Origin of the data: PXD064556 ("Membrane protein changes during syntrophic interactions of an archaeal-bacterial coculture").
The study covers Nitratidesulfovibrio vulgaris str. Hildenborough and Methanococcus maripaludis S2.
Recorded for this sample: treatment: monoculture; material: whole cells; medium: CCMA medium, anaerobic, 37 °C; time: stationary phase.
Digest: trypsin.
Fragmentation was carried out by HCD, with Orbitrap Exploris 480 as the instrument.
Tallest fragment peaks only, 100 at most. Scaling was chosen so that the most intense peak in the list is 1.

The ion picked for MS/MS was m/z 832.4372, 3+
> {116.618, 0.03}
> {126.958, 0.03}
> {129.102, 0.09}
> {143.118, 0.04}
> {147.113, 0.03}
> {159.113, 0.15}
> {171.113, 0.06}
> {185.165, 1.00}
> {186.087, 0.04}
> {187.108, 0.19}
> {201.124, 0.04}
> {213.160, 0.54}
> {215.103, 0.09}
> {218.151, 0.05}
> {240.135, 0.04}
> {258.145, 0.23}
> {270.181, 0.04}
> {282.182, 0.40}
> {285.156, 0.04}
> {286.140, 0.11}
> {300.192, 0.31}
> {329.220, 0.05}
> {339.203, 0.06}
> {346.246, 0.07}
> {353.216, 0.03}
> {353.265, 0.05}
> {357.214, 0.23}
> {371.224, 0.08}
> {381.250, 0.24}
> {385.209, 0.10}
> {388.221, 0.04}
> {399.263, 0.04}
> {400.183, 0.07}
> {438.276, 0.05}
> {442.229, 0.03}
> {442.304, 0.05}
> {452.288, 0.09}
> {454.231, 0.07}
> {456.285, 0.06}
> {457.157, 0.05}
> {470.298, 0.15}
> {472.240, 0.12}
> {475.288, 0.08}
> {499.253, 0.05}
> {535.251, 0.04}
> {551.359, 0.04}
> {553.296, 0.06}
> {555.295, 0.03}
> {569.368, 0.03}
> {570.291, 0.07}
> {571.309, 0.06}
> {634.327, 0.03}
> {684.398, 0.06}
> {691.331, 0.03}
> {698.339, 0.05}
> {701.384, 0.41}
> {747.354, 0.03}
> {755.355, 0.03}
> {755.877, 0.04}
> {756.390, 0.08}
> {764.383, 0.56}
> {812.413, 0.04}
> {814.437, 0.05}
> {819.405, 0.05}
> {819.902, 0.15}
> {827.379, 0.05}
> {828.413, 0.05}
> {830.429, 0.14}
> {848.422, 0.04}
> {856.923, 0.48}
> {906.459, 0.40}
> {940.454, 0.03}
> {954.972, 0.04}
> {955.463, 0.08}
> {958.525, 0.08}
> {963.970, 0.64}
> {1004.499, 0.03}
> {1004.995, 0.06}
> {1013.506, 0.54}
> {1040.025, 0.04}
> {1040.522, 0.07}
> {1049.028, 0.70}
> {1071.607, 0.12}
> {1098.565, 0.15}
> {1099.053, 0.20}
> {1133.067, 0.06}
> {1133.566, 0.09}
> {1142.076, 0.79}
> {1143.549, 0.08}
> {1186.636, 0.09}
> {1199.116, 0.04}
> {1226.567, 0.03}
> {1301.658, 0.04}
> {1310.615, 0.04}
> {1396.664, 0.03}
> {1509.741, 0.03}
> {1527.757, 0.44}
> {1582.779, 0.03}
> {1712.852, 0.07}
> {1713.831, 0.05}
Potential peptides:
  VISVAVDVGQPEDDLKEPEEKAK (0.99)
Modified residues: none; Calculated mass: 2494.2803 Da; Error: +3.8 ppm; Matched intensity: 87%; Cleavages seen: 19 of 22; Protein: Argininosuccinate synthase (argG, P61527); Protein's organism: Methanococcus maripaludis; Precursor neutral mass: 2494.290 Da
Assignments: 185.165 a2, 1142.076 y21++, 1049.028 y19++, 963.970 y17++, 764.383 y13++, 1013.506 y18++, 213.160 b2, 856.923 y15++, 1527.757 y13, 701.384 y6, 906.459 y16++, 282.182 b3-H2O, 300.192 b3, 381.250 b4-H2O, 258.145 int KE, 357.214 int DLK, 187.108 int SV, 159.113 int SV-CO, 1098.565 y20++, 470.298 b5, 819.902 y14-NH3++, 830.429 y7, 472.240 int DDLK, 1071.607 y9, 286.140 int AVD, 385.209 int VAVD, 129.102 y1-H2O, 1133.566 y21-NH3++, 452.288 b5-H2O, 215.103 int VD, 1186.636 y10, 955.463 y17-NH3++, 475.288 y4, 958.525 y8, 1040.522 y19-H2O++ isotope, 400.183 int DVGQ, 346.246 y3, 1712.852 y15, 171.113 int VA, 684.398 b7, 1133.067 y21-H2O++, 1004.995 y18-NH3++, 329.220 y3-NH3, 218.151 y2, 819.405 y14-H2O++, 442.304 a5, 828.413 y14++, 457.157 int PEDD, 698.339 int PEDDLK, 1301.658 y11, 143.118 int VA-CO, 812.413 y7-H2O, 270.181 int VAV, 186.087 int GQ, 954.972 y17-H2O++, 201.124 y2-NH3, 755.877 y13-NH3++, 1040.025 y19-H2O++, 551.359 b6-H2O, 399.263 b4, 285.156 int VGQ, 240.135 int KE-H2O, 1004.499 y18-H2O++, 147.113 y1, 1509.741 y13-H2O, 569.368 b6